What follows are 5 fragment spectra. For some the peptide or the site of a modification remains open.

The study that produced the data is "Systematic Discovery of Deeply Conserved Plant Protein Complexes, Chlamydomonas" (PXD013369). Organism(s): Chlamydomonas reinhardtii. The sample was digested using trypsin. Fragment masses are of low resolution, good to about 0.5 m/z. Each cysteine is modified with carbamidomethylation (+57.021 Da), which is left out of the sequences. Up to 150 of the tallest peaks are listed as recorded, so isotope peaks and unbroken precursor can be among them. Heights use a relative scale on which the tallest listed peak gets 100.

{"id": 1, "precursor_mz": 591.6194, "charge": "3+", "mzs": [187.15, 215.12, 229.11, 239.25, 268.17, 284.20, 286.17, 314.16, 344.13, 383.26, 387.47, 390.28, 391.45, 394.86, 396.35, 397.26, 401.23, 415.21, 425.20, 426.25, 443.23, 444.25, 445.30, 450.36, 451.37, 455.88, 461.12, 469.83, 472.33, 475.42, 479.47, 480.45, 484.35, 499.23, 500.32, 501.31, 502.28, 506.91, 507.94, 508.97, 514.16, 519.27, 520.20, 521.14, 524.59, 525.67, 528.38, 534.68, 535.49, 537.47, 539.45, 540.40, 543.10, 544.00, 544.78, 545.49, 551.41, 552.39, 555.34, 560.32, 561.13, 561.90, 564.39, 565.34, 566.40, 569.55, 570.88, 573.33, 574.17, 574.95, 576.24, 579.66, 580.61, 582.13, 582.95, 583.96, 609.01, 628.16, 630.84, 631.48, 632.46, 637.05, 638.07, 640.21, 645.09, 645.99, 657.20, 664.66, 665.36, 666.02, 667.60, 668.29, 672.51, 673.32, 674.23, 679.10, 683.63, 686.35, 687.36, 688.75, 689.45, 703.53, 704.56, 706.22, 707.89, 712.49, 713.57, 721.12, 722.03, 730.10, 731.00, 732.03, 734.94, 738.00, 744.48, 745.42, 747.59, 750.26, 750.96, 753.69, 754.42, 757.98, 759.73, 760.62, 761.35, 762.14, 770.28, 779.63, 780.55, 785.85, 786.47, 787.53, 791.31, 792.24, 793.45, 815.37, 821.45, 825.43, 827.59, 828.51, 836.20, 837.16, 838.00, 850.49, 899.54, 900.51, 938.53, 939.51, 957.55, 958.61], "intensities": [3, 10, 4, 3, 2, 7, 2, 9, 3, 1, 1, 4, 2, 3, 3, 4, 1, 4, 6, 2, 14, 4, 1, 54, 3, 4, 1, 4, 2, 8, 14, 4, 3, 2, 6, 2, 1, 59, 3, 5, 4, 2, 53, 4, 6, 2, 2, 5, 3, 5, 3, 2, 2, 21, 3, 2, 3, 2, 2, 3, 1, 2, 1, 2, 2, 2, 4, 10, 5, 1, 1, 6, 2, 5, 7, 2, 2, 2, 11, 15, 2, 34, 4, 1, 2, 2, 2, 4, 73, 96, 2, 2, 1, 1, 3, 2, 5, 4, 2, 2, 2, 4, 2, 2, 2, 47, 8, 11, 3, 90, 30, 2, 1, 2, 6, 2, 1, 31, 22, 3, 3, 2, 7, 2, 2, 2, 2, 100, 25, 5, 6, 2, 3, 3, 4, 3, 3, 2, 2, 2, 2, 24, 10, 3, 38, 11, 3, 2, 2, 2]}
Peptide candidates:
#1 VDVEGWEPSAFATAHR via the M+1 peak | high, 99%
Ion assignments:
215.12 b2
314.16 b3
443.23 b4
444.25 b4 M+1
479.47 y9^2
484.35 y4
520.20 y14^3
544.00 y10^2
637.05 y11^2
665.36 y12^2
730.10 y13^2
779.63 y14^2
815.37 b7
837.16 y15^2
957.55 y9
958.61 y9 M+1

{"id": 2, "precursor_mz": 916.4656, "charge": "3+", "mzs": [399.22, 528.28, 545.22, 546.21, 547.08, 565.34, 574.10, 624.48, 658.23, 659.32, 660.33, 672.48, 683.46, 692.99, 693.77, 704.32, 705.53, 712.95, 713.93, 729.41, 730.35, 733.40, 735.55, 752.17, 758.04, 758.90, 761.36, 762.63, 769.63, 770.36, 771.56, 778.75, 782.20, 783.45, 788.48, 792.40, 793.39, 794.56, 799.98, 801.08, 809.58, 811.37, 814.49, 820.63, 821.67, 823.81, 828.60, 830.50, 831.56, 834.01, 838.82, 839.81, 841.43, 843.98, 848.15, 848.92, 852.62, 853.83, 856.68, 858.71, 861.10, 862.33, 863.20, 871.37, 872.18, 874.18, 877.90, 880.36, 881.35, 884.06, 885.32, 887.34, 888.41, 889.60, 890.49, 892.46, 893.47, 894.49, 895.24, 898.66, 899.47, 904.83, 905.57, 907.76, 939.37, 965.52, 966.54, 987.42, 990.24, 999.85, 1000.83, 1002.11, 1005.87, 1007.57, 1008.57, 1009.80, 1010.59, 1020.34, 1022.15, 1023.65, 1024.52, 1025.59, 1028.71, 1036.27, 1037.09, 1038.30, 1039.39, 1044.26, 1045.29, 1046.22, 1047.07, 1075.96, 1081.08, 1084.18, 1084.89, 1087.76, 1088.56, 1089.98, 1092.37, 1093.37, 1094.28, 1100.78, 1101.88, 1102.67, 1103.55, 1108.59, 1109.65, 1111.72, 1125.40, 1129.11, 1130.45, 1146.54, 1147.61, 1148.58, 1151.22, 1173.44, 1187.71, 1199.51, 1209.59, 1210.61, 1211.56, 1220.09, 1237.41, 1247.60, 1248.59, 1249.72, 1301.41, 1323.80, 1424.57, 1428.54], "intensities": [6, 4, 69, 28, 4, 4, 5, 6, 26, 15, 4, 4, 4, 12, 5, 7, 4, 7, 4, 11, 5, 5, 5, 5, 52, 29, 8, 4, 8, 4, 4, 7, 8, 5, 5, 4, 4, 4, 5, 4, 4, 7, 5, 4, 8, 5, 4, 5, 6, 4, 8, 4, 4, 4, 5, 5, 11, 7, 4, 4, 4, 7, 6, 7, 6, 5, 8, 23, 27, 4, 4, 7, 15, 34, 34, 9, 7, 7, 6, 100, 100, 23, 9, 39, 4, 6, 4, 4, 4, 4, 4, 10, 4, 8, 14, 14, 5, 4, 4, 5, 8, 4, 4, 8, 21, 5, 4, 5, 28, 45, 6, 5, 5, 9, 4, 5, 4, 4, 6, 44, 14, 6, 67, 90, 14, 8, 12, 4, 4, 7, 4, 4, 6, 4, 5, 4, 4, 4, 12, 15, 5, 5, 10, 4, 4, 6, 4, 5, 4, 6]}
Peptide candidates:
#1 DGKPVQLTAGQEVTITTDYALPGDEK via the M+1 peak | fairly high, 90%
Ion assignments:
545.22 y5
546.21 y5 M+1
658.23 y6
729.41 y7
730.35 y7 M+1
769.63 b15^2
877.90 y25^3
890.49 y16^2
892.46 y8
1007.57 y9
1036.27 b20-18^2
1045.29 b20^2
1101.88 b21^2
1108.59 y10
1209.59 y11
1323.80 b13

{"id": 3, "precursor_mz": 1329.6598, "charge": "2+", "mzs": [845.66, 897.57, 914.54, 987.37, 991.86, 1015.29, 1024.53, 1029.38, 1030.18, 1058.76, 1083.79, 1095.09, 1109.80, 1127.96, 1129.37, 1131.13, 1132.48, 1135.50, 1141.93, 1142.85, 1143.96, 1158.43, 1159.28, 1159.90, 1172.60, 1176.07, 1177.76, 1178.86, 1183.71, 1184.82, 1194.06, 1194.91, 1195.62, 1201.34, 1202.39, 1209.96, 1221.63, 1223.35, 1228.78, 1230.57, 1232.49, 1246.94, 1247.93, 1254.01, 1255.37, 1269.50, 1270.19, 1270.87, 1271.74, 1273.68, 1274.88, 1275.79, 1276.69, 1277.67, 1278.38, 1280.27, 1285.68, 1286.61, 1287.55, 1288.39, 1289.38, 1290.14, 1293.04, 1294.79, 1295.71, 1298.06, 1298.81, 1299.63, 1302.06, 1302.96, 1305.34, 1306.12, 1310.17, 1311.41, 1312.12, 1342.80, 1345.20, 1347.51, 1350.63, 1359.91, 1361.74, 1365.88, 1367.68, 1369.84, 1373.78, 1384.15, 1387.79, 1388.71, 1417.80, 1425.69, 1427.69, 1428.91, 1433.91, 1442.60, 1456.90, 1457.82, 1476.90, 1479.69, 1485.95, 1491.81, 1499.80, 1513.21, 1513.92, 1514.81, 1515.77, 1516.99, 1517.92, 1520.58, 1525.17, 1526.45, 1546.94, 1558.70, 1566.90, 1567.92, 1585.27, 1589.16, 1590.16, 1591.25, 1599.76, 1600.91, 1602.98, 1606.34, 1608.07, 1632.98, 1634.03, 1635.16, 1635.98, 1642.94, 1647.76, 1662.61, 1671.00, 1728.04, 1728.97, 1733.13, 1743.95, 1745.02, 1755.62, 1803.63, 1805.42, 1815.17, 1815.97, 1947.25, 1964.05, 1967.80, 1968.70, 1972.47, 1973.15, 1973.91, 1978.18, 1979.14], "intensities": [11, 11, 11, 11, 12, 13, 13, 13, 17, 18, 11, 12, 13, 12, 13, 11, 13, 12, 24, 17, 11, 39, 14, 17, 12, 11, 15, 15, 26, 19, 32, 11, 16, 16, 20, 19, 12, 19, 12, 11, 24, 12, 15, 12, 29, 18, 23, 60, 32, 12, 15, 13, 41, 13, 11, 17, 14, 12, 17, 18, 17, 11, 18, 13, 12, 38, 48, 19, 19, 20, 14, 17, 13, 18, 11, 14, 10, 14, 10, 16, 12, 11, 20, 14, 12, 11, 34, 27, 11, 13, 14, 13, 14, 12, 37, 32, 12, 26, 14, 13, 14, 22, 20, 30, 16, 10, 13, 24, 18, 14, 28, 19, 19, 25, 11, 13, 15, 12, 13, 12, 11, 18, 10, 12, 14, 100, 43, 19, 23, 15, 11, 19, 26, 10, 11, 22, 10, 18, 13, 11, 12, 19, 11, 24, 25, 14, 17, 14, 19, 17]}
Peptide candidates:
#1 HDNTLVYATWWPDAQLQATTIGR via the M+1 peak | very low, 35%
Ion assignments:
897.57 b8-17
914.54 b8
1058.76 y10
1183.71 b10-18
1184.82 b10-18 M+1
1270.87 y12
1271.74 y12 M+1
1387.79 b11
1388.71 b11 M+1
1456.90 y13
1457.82 y13 M+1
1599.76 b13
1600.91 b13 M+1
1642.94 y14
1671.00 b14
1743.95 y15
1815.17 y16
1978.18 y17
1979.14 y17 M+1

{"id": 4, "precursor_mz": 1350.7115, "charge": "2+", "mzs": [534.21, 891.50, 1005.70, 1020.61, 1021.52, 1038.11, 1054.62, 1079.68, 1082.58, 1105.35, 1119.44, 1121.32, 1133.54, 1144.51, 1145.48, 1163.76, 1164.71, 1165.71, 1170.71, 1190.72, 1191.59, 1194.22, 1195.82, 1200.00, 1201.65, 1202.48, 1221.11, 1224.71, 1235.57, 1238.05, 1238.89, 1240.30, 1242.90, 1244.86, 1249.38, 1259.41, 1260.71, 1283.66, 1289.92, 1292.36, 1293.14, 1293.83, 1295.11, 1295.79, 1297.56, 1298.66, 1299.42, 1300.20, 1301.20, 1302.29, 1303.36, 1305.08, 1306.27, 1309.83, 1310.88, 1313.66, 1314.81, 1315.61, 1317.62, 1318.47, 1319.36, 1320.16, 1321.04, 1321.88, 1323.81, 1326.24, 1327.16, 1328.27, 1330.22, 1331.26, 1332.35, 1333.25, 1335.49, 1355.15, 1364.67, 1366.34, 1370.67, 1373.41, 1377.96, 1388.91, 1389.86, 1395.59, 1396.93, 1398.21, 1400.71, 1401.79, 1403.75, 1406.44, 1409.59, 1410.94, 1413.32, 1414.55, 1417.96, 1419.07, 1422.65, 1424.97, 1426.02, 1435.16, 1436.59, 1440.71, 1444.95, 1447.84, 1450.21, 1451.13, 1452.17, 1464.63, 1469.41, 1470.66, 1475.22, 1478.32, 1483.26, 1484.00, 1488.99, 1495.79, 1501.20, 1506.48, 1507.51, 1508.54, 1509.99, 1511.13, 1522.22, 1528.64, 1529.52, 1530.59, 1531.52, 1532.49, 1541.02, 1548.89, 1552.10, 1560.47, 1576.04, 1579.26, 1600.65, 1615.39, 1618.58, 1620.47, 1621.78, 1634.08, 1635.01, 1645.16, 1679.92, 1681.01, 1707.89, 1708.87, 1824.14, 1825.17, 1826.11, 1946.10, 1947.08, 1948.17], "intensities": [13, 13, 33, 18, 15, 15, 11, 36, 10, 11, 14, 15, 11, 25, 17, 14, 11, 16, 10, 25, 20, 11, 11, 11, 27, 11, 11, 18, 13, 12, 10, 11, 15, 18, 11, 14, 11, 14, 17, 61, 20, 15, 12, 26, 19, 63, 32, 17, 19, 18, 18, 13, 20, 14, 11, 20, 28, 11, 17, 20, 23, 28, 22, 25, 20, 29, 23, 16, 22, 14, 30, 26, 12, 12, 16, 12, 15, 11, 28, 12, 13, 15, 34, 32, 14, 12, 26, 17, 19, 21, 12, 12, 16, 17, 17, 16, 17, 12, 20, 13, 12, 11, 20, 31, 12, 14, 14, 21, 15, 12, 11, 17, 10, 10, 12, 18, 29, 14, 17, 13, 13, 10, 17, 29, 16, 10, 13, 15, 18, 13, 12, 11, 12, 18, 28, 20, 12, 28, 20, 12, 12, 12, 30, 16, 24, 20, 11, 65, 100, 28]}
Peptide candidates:
#1 LTVVLVEPDTNTNIAVEMLLAGCAR via the M+1 peak | low, 55%
Ion assignments:
534.21 y5
891.50 y8
1020.61 y9
1119.44 y10
1190.72 y11
1191.59 y11 M+1
1396.93 b13
1679.92 b16
1681.01 b16 M+1
1946.10 y18

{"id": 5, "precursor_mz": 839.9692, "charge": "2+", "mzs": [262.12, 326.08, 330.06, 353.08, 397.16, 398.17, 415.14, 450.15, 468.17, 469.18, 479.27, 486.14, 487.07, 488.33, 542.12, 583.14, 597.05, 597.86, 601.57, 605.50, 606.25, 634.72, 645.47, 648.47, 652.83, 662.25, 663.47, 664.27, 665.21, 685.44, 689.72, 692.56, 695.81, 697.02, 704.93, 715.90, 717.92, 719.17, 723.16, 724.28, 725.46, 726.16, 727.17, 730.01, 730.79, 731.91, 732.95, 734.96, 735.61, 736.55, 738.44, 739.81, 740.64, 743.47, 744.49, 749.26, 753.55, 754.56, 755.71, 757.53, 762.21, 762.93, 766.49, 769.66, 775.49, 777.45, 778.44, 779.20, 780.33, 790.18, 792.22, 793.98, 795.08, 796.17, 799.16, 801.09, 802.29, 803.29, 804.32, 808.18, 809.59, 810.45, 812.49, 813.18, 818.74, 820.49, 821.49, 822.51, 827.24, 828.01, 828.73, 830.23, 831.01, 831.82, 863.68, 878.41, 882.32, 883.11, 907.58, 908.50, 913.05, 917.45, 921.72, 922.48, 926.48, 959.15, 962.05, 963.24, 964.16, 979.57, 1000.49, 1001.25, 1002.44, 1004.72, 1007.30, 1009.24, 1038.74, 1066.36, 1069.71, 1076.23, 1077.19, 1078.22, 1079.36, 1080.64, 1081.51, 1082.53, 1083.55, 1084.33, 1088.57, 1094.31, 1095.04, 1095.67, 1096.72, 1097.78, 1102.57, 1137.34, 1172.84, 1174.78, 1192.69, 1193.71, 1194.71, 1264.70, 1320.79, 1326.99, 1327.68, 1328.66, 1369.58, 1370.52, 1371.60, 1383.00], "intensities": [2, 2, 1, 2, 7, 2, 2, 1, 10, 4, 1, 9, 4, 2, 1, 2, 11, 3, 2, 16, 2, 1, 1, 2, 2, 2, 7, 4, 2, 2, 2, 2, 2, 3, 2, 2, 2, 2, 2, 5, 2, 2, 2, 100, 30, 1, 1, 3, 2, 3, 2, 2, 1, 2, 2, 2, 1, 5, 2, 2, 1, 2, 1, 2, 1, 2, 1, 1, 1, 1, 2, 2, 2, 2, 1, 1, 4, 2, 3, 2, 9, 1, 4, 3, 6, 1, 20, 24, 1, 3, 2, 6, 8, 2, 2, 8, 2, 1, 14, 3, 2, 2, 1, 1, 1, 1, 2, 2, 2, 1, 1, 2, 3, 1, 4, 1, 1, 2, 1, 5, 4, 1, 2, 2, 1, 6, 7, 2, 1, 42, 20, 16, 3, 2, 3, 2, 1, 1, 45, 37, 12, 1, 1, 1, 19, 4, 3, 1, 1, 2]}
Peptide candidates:
#1 ASAAGGAPPPSAVLVAVSR via the M+1 peak | very low, 35%
Ion assignments:
397.16 b6-18
398.17 b6-18 M+1
468.17 b7-18
469.18 b7-18 M+1
486.14 b7
597.05 y12^2
662.25 b9-18
743.47 y7
907.58 a12
1095.67 y11
1096.72 y11 M+1
1192.69 y12
1193.71 y12 M+1